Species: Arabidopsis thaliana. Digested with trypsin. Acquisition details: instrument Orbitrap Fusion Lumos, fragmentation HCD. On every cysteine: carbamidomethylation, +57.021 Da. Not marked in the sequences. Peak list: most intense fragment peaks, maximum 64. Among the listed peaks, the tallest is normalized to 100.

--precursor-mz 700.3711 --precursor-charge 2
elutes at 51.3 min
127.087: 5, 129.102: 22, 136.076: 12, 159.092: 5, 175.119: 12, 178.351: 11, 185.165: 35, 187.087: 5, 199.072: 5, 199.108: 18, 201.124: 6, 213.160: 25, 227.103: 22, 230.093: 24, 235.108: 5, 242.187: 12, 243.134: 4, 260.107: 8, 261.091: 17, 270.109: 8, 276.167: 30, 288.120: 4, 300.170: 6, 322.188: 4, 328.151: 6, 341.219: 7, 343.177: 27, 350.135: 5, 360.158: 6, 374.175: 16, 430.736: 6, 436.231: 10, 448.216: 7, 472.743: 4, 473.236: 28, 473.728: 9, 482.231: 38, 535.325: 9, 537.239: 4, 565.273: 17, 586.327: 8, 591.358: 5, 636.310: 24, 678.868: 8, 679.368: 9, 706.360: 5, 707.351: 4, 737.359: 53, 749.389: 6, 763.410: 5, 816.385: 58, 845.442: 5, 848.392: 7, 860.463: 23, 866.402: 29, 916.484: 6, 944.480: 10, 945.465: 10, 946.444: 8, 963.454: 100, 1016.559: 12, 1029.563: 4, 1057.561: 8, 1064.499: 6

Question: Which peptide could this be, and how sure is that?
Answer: (carb)-WLLKPVGDGDTR
Match probability: 85%
Could also be: something else [15%]

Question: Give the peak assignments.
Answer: W immonium (159.092); y1 (175.119); b1 (230.093); y2 (276.167); b2 (343.177); y4 (448.216); y9 2+ (472.743); y8 (816.385); y9 (944.480); y10 (1057.561)

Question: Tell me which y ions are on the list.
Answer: y1, y2, y4, y8, y9 and y10.

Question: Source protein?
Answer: (thale cress) hypothetical protein (AT9943_LOCUS7317, A0A7G2EBX1), residues 718 to 729 (shared; other genes: 3).